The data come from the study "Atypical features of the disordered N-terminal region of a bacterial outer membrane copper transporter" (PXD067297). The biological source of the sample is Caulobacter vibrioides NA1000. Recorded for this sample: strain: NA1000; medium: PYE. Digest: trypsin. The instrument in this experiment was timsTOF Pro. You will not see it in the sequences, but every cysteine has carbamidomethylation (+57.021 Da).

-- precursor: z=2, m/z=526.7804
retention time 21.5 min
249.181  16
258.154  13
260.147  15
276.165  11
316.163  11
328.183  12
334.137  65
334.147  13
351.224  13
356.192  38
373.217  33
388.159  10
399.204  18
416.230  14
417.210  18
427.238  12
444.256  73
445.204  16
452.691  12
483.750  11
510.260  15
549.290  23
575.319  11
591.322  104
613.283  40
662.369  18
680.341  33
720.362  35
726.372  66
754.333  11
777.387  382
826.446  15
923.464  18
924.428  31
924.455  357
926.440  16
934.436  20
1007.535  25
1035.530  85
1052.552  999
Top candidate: KFGEFAPTR
Certainty: 0.99
Modified residues: none | Molecular formula: C49H73N13O13 | Calculated monoisotopic mass: 1051.5451 Da | Explained intensity: 80% | Cleavages seen: 7 of 8 | Protein match: Small ribosomal subunit protein uS19 (rpsS, B8H4D8) | Organism: Caulobacter vibrioides | Neutral mass: 1051.546 Da | Peptide ends: one end was not made by the enzyme
Labelled peaks:
y3: 373.217
y4: 444.256
y5: 591.322
y6: 720.362
y8: 924.455
b2: 276.165
b6: 680.341
b7: 777.387
y2-18: 258.154
y3-17: 356.192
b3-17: 316.163
b4-17: 445.204
p: 1052.552
FGE internal: 334.137
FAPT internal: 417.210